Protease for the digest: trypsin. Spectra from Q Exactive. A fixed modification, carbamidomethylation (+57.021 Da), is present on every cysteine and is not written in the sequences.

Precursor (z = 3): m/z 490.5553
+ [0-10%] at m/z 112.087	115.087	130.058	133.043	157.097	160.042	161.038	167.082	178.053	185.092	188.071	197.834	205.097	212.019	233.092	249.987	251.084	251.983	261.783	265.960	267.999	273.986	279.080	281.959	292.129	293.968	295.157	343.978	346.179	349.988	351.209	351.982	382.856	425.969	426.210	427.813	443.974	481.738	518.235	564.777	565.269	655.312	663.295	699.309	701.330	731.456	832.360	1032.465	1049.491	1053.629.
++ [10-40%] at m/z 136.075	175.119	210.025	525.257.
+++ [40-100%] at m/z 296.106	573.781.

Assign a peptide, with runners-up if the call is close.
CYPSLMEERER 99%

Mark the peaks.
112.087 = Imm-R-17 | 133.043 = a1 | 136.075 = Imm-Y | 157.097 = internal-PS-28 | 167.082 = internal-PS-18 | 175.119 = y1 | 185.092 = internal-PS | 295.157 = y4^2+ | 296.106 = a2 | 382.856 = y9^3+ | 481.738 = y7^2+ | 525.257 = y8^2+ | 564.777 = y9-18^2+ | 565.269 = y9-17^2+ | 573.781 = y9^2+ | 655.312 = y10^2+ | 701.330 = y5-17 | 832.360 = y6-17 | 1032.465 = y8-17 | 1049.491 = y8